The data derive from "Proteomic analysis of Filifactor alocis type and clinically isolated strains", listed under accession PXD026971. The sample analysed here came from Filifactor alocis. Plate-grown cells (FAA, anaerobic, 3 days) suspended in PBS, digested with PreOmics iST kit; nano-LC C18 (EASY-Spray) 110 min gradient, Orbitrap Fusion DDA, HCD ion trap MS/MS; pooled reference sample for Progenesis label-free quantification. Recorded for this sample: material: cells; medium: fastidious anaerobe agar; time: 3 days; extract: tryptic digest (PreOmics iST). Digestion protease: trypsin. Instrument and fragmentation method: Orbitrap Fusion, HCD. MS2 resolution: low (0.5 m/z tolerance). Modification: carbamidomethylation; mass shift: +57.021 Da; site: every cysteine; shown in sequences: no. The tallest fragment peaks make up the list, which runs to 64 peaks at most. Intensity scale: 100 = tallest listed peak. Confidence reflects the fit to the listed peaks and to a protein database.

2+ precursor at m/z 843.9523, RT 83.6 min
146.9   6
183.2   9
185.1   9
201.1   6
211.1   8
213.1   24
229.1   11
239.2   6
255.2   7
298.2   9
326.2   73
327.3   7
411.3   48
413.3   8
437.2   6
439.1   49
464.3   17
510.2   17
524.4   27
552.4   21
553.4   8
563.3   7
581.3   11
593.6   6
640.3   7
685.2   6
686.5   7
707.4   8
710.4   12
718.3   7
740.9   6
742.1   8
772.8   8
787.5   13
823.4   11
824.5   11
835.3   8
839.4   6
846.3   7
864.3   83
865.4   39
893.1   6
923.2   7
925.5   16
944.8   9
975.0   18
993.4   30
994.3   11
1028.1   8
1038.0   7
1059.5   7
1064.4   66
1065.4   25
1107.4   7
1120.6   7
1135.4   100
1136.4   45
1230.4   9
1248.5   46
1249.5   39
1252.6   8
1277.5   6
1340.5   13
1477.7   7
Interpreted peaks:
mz,ion
1135.4,y11+
864.3,y8+
326.2,b3+
1064.4,y10+
439.1,b4+
411.3,a4+
1248.5,y12+
1136.4,y11+ M+1
865.4,y8+ M+1
1249.5,y12+ M+1
993.4,y9+
1065.4,y10+ M+1
552.4,b5+
464.3,y4+
787.5,y15++
710.4,y6+
994.3,y9+ M+1
823.4,b8+
298.2,a3+
183.2,a2+
553.4,b5+ M+1
211.1,b2+
563.3,y5+
846.3,y8-H2O+
146.9,y1+
Putative peptide: LPDIIAAEPGFVTTDK
Est. probability: 99%
Could also be: n/a
Mods: none | Elemental formula: C77H123N17O25 | Monoisotopic mass: 1685.8876 Da | Mass error: +1.4 ppm | Cleavages seen: 12 of 15 | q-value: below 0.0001 | From protein: 2,4-diaminopentanoate dehydrogenase C-terminal domain-containing protein (HMPREF0389_01077, D6GQV1) | Order taken from the database: P9-G10, T13-D15